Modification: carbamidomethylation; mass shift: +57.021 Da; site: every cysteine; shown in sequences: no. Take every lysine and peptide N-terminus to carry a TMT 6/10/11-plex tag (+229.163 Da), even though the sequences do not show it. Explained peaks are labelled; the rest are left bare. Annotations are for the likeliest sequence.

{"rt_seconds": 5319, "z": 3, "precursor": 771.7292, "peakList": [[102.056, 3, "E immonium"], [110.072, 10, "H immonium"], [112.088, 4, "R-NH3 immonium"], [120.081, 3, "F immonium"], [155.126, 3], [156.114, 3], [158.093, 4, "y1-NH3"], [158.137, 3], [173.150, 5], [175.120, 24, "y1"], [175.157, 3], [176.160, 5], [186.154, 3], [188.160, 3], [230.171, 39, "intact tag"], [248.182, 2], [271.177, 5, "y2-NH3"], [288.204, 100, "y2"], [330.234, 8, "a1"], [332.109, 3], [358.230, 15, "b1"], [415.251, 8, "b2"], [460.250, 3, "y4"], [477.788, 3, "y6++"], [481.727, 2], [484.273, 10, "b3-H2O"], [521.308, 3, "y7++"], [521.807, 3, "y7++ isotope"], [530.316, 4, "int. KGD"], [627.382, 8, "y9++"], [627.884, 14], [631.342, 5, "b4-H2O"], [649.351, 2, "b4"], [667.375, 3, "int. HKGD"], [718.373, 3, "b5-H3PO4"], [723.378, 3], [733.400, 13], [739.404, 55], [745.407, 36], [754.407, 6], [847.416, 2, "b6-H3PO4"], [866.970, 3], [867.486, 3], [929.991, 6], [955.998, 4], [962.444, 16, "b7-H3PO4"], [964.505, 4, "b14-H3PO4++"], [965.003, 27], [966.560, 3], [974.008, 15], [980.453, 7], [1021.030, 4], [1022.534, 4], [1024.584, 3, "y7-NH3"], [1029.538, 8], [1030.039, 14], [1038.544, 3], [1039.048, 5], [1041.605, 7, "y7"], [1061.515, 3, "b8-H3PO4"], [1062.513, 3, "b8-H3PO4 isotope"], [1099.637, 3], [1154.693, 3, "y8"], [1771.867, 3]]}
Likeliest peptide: QGSFS[+79.9663]EDVISHKGDLR
P(correct): 70%
Lower-ranked matches: QGS[+79.9663]FSEDVISHKGDLR, 30%
The doubt is over which residue is modified.
Observed mass: 2312.166 Da

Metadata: organism=Mus musculus. Recorded for this sample: method: TMT labelled, phosphopeptide enrichment, LC-MS/MS. The peptides come from proteins digested with trypsin. Fragmentation by HCD.